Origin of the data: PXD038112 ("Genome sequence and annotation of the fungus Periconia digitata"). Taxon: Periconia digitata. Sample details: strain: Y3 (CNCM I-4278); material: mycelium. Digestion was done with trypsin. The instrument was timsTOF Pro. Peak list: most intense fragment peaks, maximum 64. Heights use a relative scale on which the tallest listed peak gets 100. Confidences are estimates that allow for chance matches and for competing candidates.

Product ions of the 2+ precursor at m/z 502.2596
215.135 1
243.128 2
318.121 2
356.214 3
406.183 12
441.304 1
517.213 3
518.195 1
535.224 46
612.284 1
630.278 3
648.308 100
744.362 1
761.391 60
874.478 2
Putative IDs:
#1 ELILEAC[Carbamidomethyl]R (99%)
Formula: C42H74N12O14S
Explained intensity: 97%
Backbone bonds with an ion: 5 of 7
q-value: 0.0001
From protein: Ankyrin repeat domain-containing protein (PDIGIT_LOCUS6887, A0A9W4UF29)
Protein positions: 10-17
Species: Periconia digitata
Measured neutral mass: 1002.505 Da
Annotation:
  406.183 y(3)
  535.224 y(4)
  648.308 y(5)
  761.391 y(6)
  874.478 y(7)
  356.214 b(3)
  318.121 y(2)-NH3
  517.213 y(4)-H2O
  518.195 y(4)-NH3
  744.362 y(6)-NH3
  215.135 a(2)